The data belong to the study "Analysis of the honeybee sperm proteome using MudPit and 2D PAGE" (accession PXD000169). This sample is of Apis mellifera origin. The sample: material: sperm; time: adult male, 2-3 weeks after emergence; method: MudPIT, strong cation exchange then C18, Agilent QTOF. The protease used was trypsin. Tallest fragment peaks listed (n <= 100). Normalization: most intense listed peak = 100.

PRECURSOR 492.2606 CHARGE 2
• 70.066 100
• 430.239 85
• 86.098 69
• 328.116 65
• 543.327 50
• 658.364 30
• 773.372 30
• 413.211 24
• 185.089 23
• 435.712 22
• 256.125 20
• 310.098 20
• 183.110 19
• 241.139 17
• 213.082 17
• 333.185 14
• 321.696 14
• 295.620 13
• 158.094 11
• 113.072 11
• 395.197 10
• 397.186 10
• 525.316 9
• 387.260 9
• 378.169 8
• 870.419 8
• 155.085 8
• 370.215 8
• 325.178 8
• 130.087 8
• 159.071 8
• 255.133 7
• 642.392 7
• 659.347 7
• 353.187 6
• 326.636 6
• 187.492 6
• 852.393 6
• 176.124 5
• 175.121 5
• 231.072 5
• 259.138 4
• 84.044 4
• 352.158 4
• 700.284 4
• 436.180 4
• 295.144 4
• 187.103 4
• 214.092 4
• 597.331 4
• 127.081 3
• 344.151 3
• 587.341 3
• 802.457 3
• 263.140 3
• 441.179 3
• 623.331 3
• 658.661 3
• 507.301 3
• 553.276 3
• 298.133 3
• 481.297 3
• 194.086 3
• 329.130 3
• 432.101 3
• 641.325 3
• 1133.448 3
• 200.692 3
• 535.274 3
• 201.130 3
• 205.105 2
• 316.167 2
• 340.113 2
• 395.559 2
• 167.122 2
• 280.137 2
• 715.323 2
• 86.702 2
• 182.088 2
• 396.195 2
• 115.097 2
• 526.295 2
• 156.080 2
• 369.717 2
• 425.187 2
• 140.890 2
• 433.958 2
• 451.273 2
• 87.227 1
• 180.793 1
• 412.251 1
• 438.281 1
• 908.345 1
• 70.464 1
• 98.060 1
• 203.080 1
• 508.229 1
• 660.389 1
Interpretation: IPDDIPGTR (secure)
Elemental formula: C42H70N12O15
From protein: Uncharacterized protein LOC102654965 (102654965, A0A7M7IKL3)
Location: 571-579
Protein's organism: Apis mellifera
Measured neutral mass: 982.507 Da
Order taken from the database: G7-T8
Peak assignments:
- y1, 175.121
- y3, 333.185
- y4, 430.239
- y5, 543.327
- y6, 658.364
- y7, 773.372
- y8, 870.419
- y8(2+), 435.712
- b4, 441.179
- y1-NH3, 158.094
- y2-NH3, 259.138
- y3-NH3, 316.167
- y4-NH3, 413.211
- y5-H2O, 525.316
- y5-NH3, 526.295
- y6-NH3, 641.325
- y8-H2O, 852.393
- internal PD-CO, 185.089
- internal PD, 213.082
- internal PGT, 256.125
- internal PDD, 328.116
- P immonium, 70.066
- L/I immonium, 86.098